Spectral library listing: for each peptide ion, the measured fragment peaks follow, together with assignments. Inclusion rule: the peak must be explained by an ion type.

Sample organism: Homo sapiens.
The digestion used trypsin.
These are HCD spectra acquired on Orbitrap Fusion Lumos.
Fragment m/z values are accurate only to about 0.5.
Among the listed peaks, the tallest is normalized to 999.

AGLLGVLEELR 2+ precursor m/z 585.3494
129.12  33 "b2"; 214.13  46 "a3"; 242.14  444 "b3"; 270.20  47 "y2-H2O";
288.22  85 "y2"; 327.31  128 "a4"; 355.23  57 "b4"; 384.23  72 "a5";
412.27  84 "b5"; 417.21  63 "y3"; 483.32  59 "a6"; 528.35  38 "y4-H2O";
546.22  143 "y4"; 547.20  41 "y4 iso1"; 659.41  405 "y5"; 660.42  73 "y5 iso1";
758.49  128 "y6"; 759.50  66 "y6 iso1"; 815.46  999 "y7"; 816.48  333 "y7 iso1";
928.57  310 "y8"; 929.53  154 "y8 iso1"
Confidence: very strong, 99%